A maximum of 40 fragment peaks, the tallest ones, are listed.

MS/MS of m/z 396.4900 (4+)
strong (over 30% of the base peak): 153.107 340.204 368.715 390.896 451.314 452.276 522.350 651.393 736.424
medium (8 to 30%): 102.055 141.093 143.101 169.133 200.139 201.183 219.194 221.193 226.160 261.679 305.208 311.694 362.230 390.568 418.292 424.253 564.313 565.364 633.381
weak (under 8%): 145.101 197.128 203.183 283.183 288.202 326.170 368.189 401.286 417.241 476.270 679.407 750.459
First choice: [+304.2054]-FLGGGPVEAK[+304.2054]
P(correct): 0.99
PTMs: an iTRAQ 8-plex tag on the N-terminus and an iTRAQ 8-plex tag on K10; Elemental formula: C59[13C]14H119N17[15N]2O19; Calculated monoisotopic mass: 1581.9340 Da; Error: -2.0 ppm; Intensity explained: 60%; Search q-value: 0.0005; Source protein: ferredoxin--NADP(+) reductase (PTTT1_LOCUS13938, A0A8J9T2E6); Organism: Phaeodactylum tricornutum; Order not fixed by the main ion series: none
Fragment assignments: y1 = 451.314 | y1++ = 226.160 | y2 = 522.350 | y2++ = 261.679 | y3 = 651.393 | y4 = 750.459 | b1 = 452.276 | b2 = 565.364 | b4 = 679.407 | b5 = 736.424 | y3-H2O = 633.381 | internal PV-CO = 169.133 | internal PV = 197.128 | internal PVE = 326.170 | immonium E = 102.055 | tag ion = 305.208

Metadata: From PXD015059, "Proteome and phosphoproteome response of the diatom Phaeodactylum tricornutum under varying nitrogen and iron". The sample derives from Phaeodactylum tricornutum. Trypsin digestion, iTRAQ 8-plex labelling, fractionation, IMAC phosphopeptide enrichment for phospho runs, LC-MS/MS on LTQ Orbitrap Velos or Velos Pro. Sample conditions: material: cells. The proteins had been digested by trypsin. Acquired on LTQ Orbitrap Velos.